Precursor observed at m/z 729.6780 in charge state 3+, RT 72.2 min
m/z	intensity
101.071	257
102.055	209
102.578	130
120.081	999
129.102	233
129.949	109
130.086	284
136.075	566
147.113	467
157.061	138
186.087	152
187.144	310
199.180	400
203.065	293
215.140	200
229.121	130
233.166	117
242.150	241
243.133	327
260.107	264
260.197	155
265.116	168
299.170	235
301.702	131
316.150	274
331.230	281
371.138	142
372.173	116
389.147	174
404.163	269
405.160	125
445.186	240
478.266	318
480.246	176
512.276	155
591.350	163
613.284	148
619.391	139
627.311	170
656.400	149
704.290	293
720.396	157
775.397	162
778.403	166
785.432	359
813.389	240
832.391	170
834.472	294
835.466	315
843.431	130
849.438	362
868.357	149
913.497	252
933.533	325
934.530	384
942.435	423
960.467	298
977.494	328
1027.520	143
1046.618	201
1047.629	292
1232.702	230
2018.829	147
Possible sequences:
  SDLEMQYETLQEELM(ox)ALK | 99%
Mass error: -0.1 ppm | Intensity explained: 40% | Cleavages seen: 12 of 17 | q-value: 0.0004 | Protein: Keratin, type I cytoskeletal 9 (KRT9, P35527) | Residues: 272-289 | Taxon: Homo sapiens | Order not fixed by the main ion series: S1-D2, M5-Q6, Y7-L10
Fragment matches:
101.071 → immonium Q
102.055 → immonium E
129.102 → y1-H2O
130.086 → y1-NH3
136.075 → immonium Y
147.113 → y1
203.065 → b2
260.197 → y2
316.150 → b3
331.230 → y3
371.138 → EMQ-H2O internal
372.173 → EEL internal
389.147 → EMQ internal
445.186 → b4
478.266 → y4
480.246 → y8-H2O++
591.350 → y5
656.400 → y6-CH4SO
704.290 → b6
720.396 → y6
849.438 → y7
913.497 → y8-CH4SO
960.467 → y8-NH3
977.494 → y8

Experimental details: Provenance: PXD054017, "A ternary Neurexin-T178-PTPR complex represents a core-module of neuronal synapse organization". The study's record names Mus musculus and Rattus norvegicus. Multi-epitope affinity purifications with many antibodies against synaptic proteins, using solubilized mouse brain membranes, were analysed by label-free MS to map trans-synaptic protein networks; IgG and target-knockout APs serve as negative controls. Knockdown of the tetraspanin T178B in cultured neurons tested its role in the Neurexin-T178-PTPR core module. The protein sample was treated with trypsin for digestion.